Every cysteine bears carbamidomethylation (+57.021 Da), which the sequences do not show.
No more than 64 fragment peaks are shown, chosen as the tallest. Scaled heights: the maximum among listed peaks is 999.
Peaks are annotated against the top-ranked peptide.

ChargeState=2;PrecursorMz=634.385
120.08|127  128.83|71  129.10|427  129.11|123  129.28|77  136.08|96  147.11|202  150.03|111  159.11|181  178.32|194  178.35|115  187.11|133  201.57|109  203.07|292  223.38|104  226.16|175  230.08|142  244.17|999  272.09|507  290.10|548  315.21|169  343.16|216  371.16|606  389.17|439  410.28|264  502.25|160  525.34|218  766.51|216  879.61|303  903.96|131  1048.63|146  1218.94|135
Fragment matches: y1 (147.11), y2 (244.17), y3 (315.21), y5 (525.34), y7 (766.51), y8 (879.61), b2 (203.07), b3 (290.10), b4 (389.17), b5 (502.25), y1-18 (129.10), y2-18 (226.16), y4-18 (410.28), b3-18 (272.09), b4-18 (371.16), internal SV-28 (159.11), internal SV (187.11)
Peptide call: SDSVIIKPLAPK
Confidence: 99%
Not ruled out: n/a
Monoisotopic mass: 1266.7547 Da; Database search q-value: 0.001; Order taken from the database: S1-D2, I6-K7, P8-L9

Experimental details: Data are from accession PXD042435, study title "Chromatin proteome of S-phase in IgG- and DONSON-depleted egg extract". The biological material was derived from Xenopus laevis. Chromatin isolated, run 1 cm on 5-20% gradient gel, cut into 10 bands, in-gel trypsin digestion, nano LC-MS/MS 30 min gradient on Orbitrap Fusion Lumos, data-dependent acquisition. Recorded for this sample: material: egg extract replicating chromatin; fraction: band 05. The peptides come from proteins digested with trypsin. The measurements were made on Orbitrap Fusion Lumos.